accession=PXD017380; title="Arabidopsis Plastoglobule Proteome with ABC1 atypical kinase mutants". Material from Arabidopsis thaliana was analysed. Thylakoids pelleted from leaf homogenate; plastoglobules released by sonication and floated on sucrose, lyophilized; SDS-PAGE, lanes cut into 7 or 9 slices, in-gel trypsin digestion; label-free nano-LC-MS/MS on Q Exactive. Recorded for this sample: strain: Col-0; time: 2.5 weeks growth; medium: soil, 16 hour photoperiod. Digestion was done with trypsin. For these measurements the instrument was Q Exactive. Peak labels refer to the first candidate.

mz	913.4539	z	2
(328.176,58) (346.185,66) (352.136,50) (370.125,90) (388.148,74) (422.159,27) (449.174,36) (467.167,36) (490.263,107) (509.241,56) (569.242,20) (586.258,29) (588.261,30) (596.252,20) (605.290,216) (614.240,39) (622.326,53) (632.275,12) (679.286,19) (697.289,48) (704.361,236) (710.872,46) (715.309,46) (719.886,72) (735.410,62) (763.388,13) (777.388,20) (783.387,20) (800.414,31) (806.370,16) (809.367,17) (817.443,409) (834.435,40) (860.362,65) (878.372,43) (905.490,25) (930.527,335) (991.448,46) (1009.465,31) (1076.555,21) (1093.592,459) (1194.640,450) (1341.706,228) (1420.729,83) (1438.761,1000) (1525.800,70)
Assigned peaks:
| m/z | ion |
|---|---|
| 490.263 | y4 |
| 605.290 | y5 +D |
| 704.361 | y6 +V |
| 817.443 | y7 +L |
| 930.527 | y8 +I |
| 1093.592 | y9 +Y |
| 1194.640 | y10 +T |
| 1341.706 | y11 +F |
| 1438.761 | y12 +P |
| 719.886 | y12 2+ |
| 1525.800 | y13 +S |
| 388.148 | b4 |
| 632.275 | b6 +PF |
| 1009.465 | b9 +TYI |
| 588.261 | y5-NH3 |
| 800.414 | y7-NH3 |
| 1076.555 | y9-NH3 |
| 710.872 | y12-H2O 2+ |
| 715.309 | b7-H2O |
| 878.372 | b8-H2O |
| 991.448 | b9-H2O |
| 509.241 | internal PFTY |
| 622.326 | internal PFTYI |
| 735.410 | internal PFTYIL |
Match: EGNSPFTYILVDNQTK (confidence 99%)
Modifications: none
Formula: C81H124N20O28
Calculated mass: 1824.8894 Da
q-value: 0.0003